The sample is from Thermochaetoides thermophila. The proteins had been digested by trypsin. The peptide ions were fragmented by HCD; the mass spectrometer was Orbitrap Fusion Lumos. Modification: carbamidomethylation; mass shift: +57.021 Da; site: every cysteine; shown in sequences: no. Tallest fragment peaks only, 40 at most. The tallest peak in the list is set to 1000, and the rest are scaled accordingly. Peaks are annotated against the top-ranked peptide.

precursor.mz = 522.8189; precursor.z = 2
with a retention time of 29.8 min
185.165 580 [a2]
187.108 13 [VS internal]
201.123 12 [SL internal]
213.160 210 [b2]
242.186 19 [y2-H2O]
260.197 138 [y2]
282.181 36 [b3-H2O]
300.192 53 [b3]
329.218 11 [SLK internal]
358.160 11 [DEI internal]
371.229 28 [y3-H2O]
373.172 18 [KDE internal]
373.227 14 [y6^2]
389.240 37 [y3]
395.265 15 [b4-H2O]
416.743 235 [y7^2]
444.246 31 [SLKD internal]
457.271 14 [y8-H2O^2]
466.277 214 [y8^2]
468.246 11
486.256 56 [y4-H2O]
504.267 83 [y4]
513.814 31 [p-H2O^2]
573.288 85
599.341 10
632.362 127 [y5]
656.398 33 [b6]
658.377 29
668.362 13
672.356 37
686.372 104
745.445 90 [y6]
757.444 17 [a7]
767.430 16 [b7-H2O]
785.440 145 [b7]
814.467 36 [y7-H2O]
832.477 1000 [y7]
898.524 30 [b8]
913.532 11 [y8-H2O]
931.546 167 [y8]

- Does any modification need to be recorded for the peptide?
  No, there is none to report.

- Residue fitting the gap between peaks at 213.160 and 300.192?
  Gap 87.032: serine (S), residue mass 87.032.

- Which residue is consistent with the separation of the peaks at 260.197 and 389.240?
  Observed difference: 129.043. Matching residue: glutamate (E). Residue mass: 129.043.

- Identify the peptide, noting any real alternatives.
  1. IVSLKDEIK - 99%